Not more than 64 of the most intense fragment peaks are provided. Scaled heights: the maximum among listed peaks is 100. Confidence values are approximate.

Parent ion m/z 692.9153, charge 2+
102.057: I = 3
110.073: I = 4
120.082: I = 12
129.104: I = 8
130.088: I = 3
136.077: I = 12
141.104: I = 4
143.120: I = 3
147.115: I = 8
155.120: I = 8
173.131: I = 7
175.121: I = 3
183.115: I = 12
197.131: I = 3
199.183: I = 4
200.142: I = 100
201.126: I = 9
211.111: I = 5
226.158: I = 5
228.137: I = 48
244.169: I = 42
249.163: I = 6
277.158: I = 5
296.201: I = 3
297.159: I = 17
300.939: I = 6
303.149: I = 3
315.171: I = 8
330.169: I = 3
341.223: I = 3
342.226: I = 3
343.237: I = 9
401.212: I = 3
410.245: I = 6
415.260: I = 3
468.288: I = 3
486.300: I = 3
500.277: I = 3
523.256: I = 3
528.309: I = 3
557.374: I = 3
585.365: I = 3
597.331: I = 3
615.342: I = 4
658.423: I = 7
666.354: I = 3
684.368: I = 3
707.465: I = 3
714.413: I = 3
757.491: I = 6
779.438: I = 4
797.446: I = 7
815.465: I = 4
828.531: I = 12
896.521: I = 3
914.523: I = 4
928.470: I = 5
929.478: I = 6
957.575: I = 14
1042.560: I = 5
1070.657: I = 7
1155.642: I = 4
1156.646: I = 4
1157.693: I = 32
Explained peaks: 102.057 -> Imm-E, 129.104 -> y1-H2O, 130.088 -> y1-NH3, 147.115 -> y1, 173.131 -> int IS-CO, 183.115 -> int IS-H2O, 197.131 -> int VP, 200.142 -> a2, 201.126 -> int IS, 211.111 -> b2-NH3, 226.158 -> y2-H2O, 228.137 -> b2, 244.169 -> y2, 297.159 -> b3-H2O, 315.171 -> b3, 330.169 -> int SLE, 343.237 -> y3, 410.245 -> b4-H2O, 415.260 -> int VTTL, 557.374 -> y5, 658.423 -> y6, 757.491 -> y7, 828.531 -> y8, 957.575 -> y9, 1070.657 -> y10, 1157.693 -> y11
Candidate: NISLEAVTTLVPK (firm, 99%)
Elemental formula: C62H109N15O20 | Calculated monoisotopic mass: 1383.7973 Da | Mass error: +13.5 ppm | Explained intensity: 70% | Bond coverage: 10 of 12 | Stretches of unproven order: N1-I2, T9-L10

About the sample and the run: The sample: material: bacterial cells; medium: meat simulation medium; time: exponential growth phase. Proteolytic enzyme: trypsin. Instrument = Q Exactive HF-X; fragmentation = HCD.